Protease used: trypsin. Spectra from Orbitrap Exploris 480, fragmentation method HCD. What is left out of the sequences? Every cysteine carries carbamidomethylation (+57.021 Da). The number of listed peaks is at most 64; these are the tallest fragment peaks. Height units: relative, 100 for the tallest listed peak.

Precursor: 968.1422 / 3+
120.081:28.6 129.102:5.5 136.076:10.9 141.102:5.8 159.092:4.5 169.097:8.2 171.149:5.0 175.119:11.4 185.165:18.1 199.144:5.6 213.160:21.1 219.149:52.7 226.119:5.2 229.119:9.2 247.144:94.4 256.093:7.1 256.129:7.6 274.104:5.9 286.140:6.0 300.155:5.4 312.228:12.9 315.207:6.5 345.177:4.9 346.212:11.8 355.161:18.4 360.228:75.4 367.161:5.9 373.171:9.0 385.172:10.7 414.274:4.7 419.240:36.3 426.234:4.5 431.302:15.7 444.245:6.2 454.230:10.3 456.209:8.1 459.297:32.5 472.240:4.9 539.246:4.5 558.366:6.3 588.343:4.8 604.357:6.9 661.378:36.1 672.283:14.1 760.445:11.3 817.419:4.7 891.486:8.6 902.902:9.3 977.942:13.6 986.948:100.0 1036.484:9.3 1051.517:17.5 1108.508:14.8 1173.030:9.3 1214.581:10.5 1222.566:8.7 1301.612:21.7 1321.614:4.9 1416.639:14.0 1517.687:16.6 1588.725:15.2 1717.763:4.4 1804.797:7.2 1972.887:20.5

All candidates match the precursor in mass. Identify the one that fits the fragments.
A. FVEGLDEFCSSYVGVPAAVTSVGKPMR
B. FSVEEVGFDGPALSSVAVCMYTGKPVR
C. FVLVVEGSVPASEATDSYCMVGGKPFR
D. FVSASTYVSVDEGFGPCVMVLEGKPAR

C

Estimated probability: 0.99
Matched peaks:
175.119: y1
419.240: y3
604.357: y5
661.378: y6
760.445: y7
891.486: y8
1051.517: y9
1214.581: y10
1301.612: y11
1416.639: y12
1517.687: y13
1588.725: y14
1717.763: y15
1804.797: y16
902.902: y16(2+)
1972.887: y18
986.948: y18(2+)
1036.484: y19(2+)
1108.508: y21(2+)
1173.030: y22(2+)
1222.566: y23(2+)
247.144: b2
360.228: b3
459.297: b4
558.366: b5
977.942: y18-H2O(2+)
219.149: a2
431.302: a4
141.102: int(PA-CO)
169.097: int(PA)
171.149: int(VV-CO)
185.165: int(VL-CO)
199.144: int(VV)
213.160: int(VL)
229.119: int(VE)
256.093: int(EGS-H2O)
256.129: int(PAS)
274.104: int(EGS)
286.140: int(VEG)
312.228: int(VLV)
373.171: int(VEGS)
385.172: int(PASE)
456.209: int(PASEA)
120.081: immonium F
136.076: immonium Y